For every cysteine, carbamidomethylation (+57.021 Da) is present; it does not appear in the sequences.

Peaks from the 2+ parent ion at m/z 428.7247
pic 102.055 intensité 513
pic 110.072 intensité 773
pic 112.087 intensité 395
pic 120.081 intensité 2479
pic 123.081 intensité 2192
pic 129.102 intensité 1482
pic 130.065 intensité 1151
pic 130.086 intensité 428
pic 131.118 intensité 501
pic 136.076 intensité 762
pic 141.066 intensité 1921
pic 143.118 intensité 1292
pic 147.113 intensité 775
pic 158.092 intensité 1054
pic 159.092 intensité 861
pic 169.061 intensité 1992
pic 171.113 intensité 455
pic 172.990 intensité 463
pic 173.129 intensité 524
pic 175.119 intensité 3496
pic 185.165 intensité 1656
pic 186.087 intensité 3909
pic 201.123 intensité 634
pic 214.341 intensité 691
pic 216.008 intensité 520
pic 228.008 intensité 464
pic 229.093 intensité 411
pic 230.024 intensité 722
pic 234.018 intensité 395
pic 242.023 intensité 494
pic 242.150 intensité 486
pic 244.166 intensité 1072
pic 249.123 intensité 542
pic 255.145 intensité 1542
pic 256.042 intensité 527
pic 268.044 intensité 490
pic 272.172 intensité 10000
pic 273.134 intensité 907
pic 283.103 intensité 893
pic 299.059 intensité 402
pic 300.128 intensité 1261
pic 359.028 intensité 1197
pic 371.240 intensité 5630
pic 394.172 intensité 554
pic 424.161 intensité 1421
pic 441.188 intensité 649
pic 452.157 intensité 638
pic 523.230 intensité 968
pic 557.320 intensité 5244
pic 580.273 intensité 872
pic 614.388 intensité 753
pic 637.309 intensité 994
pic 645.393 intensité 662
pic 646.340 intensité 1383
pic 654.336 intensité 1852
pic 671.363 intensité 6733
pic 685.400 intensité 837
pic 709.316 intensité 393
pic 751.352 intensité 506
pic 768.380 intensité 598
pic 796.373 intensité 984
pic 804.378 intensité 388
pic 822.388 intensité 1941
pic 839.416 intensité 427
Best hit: ANNWVPR, confident, 98%
Modifications: none
Chemical formula: C38H57N13O10
Calculated monoisotopic mass: 855.4351 Da
Error: -0.3 ppm
Share of listed intensity explained: 53%
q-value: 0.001
Fragment ions:
pic 102.055 intensité 513 = n/a
pic 110.072 intensité 773 = n/a
pic 112.087 intensité 395 = Imm-R-NH3
pic 120.081 intensité 2479 = n/a
pic 123.081 intensité 2192 = n/a
pic 129.102 intensité 1482 = n/a
pic 130.065 intensité 1151 = n/a
pic 130.086 intensité 428 = n/a
pic 131.118 intensité 501 = n/a
pic 136.076 intensité 762 = n/a
pic 141.066 intensité 1921 = n/a
pic 143.118 intensité 1292 = n/a
pic 147.113 intensité 775 = n/a
pic 158.092 intensité 1054 = a2
pic 159.092 intensité 861 = Imm-W
pic 169.061 intensité 1992 = b2-NH3
pic 171.113 intensité 455 = n/a
pic 172.990 intensité 463 = n/a
pic 173.129 intensité 524 = n/a
pic 175.119 intensité 3496 = y1
pic 185.165 intensité 1656 = n/a
pic 186.087 intensité 3909 = b2
pic 201.123 intensité 634 = n/a
pic 214.341 intensité 691 = n/a
pic 216.008 intensité 520 = n/a
pic 228.008 intensité 464 = n/a
pic 229.093 intensité 411 = internal NN
pic 230.024 intensité 722 = n/a
pic 234.018 intensité 395 = n/a
pic 242.023 intensité 494 = n/a
pic 242.150 intensité 486 = n/a
pic 244.166 intensité 1072 = n/a
pic 249.123 intensité 542 = n/a
pic 255.145 intensité 1542 = y2-NH3
pic 256.042 intensité 527 = n/a
pic 268.044 intensité 490 = n/a
pic 272.172 intensité 10000 = y2
pic 273.134 intensité 907 = n/a
pic 283.103 intensité 893 = b3-NH3
pic 299.059 intensité 402 = n/a
pic 300.128 intensité 1261 = b3
pic 359.028 intensité 1197 = n/a
pic 371.240 intensité 5630 = y3
pic 394.172 intensité 554 = n/a
pic 424.161 intensité 1421 = n/a
pic 441.188 intensité 649 = n/a
pic 452.157 intensité 638 = n/a
pic 523.230 intensité 968 = n/a
pic 557.320 intensité 5244 = y4
pic 580.273 intensité 872 = n/a
pic 614.388 intensité 753 = n/a
pic 637.309 intensité 994 = n/a
pic 645.393 intensité 662 = n/a
pic 646.340 intensité 1383 = n/a
pic 654.336 intensité 1852 = y5-NH3
pic 671.363 intensité 6733 = y5
pic 685.400 intensité 837 = n/a
pic 709.316 intensité 393 = n/a
pic 751.352 intensité 506 = n/a
pic 768.380 intensité 598 = y6-NH3
pic 796.373 intensité 984 = n/a
pic 804.378 intensité 388 = n/a
pic 822.388 intensité 1941 = n/a
pic 839.416 intensité 427 = n/a

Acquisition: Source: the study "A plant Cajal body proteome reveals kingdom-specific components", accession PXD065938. Material from Nicotiana benthamiana was analysed. The sample: material: leaf; extract: streptavidin-enriched biotinylated proteins; treatment: biotin labelling; method: Q Exactive HF, top7; pooled peak list. The digesting enzyme was trypsin. Fragments with a clear isotope pattern were recalculated as singly charged ions.